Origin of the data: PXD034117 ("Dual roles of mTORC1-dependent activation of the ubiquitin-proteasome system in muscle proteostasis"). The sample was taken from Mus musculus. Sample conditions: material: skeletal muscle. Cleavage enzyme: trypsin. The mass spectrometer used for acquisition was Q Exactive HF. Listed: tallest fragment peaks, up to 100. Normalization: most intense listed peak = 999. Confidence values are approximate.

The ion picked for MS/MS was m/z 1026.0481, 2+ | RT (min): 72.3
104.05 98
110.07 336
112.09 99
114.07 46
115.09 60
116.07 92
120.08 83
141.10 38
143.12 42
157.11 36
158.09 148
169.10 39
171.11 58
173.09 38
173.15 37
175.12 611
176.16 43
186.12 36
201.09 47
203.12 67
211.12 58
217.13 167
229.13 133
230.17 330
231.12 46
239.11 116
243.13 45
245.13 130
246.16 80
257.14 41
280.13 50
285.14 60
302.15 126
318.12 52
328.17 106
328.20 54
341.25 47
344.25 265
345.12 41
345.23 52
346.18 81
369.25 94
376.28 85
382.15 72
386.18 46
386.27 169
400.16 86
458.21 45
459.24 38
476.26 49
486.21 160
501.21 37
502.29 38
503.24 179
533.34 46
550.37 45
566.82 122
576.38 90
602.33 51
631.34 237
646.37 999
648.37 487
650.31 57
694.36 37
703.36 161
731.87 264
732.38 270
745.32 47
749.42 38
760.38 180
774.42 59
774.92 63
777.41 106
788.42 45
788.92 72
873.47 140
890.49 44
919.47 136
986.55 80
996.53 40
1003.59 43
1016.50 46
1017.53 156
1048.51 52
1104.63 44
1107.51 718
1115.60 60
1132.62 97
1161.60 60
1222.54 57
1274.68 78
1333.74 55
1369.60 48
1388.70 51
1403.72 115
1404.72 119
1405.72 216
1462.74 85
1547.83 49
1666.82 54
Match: [+229.1629]-RFDEILEASDGIMVAR, probability 99%
Modified residues: a TMT 6/10/11-plex tag on the N-terminus
Molecular formula: C86[13C]4H148N23[15N]O28S
Theoretical neutral mass: 2050.0720 Da
Intensity explained: 62%
Backbone bonds with an ion: 14 of 15
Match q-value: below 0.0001
Protein: Pyruvate kinase PKM (Pkm, P52480)
Taxon: Mus musculus
Neutral mass: 2050.082 Da
Labelled peaks: 104.05 is imm M, 112.09 is imm R-NH3, 120.08 is imm F, 143.12 is internal-GI-CO, 157.11 is y1-H2O, 158.09 is y1-NH3, 171.11 is internal-GI, 173.09 is internal-EA-CO, 175.12 is y1, 201.09 is internal-EA, 203.12 is internal-MV-CO, 229.13 is y2-NH3, 230.17 is whole tag, 231.12 is internal-MV, 243.13 is internal-EI, 246.16 is y2, 302.15 is internal-GIM, 328.20 is y3-NH3, 345.23 is y3, 386.27 is b1, 459.24 is y4-NH3, 476.26 is y4, 533.34 is b2, 602.33 is b8^2+, 631.34 is b3-NH3, 646.37 is y6, 648.37 is b3, 694.36 is b10-H2O^2+, 703.36 is b10^2+, 731.87 is b11^2+, 732.38 is b11^2+ isotope, 749.42 is a4, 760.38 is b4-NH3, 777.41 is b4, 788.42 is b12^2+, 788.92 is b12^2+ isotope, 873.47 is b5-NH3, 890.49 is b5, 919.47 is y9, 986.55 is b6-NH3, 1003.59 is b6, 1017.53 is prec-NH3^2+, 1048.51 is y10, 1104.63 is a7, 1115.60 is b7-NH3, 1132.62 is b7, 1161.60 is y11, 1274.68 is y12, 1388.70 is b10-NH3, 1403.72 is y13, 1404.72 is y13 isotope, 1405.72 is b10, 1462.74 is b11